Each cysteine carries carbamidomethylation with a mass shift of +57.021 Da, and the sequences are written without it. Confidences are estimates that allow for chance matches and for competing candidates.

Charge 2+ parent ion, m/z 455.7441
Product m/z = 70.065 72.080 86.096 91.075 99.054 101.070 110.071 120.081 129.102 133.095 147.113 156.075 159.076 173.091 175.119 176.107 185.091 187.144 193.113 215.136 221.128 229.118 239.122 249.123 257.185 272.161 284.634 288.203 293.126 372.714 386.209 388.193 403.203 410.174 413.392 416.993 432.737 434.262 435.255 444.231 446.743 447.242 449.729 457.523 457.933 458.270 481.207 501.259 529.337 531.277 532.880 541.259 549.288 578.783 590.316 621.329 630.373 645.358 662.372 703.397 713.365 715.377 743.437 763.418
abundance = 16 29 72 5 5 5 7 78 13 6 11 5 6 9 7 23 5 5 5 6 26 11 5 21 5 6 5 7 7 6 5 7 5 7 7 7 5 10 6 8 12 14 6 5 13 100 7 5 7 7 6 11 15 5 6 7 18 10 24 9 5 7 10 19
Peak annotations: 72.08: immonium V, 86.10: immonium L/I, 120.08: immonium F, 129.10: y1-18, 147.11: y1, 221.13: a2, 229.12: internal LD, 249.12: b2, 434.26: y4, 446.74: precursor-18^2, 531.28: y5-18, 549.29: y5, 662.37: y6, 763.42: y7
Potential peptides:
* FTLDTSVK (99%)
Mods: none
Monoisotopic mass: 909.4807 Da
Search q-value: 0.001
Protein: Aminopeptidase N (pepN, A0ABR6VD87)
Residues: 96-103
Taxon: Pseudomonas taiwanensis
Residues whose order the peaks leave open: T5-V7

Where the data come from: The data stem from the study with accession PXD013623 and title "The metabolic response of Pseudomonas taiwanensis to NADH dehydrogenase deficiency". Organism: Pseudomonas taiwanensis. Cells sampled at OD600 0.5, 2.5 and after glucose depletion; proteins extracted from biomass and prepared for shotgun proteomics by a published protocol; LC-MS on an Agilent 6550 iFunnel Q-TOF. Digestion: trypsin. Analysis was carried out on 6550 iFunnel Q-TOF LC/MS.